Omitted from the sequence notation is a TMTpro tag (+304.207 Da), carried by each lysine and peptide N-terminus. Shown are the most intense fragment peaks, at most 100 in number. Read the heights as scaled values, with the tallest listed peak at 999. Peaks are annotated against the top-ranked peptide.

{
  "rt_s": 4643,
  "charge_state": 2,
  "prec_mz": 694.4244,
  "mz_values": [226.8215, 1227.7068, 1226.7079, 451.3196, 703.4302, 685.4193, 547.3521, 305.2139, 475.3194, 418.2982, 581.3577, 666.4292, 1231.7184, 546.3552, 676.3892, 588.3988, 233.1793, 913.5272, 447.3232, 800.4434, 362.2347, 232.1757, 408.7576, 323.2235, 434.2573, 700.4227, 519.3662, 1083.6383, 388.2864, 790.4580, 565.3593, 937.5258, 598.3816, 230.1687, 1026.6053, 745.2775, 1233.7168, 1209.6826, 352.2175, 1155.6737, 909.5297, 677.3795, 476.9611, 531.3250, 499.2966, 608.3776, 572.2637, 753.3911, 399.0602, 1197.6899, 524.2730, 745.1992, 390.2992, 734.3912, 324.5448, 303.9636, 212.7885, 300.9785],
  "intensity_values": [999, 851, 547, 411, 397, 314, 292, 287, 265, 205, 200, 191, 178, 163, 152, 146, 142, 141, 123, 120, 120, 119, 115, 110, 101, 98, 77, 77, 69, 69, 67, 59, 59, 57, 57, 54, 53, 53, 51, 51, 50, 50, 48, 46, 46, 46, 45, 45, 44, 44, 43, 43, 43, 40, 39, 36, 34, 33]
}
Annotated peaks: intact tag = 305.2139, b1 = 362.2347, a2 = 447.3232, y1 = 451.3196, b2 = 475.3194, y2-NH3 = 581.3577, b3 = 588.3988, y2 = 598.3816, y3 = 685.4193, b4 = 703.4302, b5 = 790.4580, y4 = 800.4434, a6 = 909.5297, y5 = 913.5272, b6 = 937.5258, y6 = 1026.6053
Potential peptides:
* GILDSFK (prob. 0.99)
Molecular formula: C52[13C]14H108N10[15N]4O17; Calculated monoisotopic mass: 1386.8368 Da; Mass error: -1.8 ppm; Share of listed intensity explained: 33%; Bonds covered: 6 of 6

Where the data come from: Proteolysis was carried out with trypsin. The instrument was Orbitrap Fusion Lumos.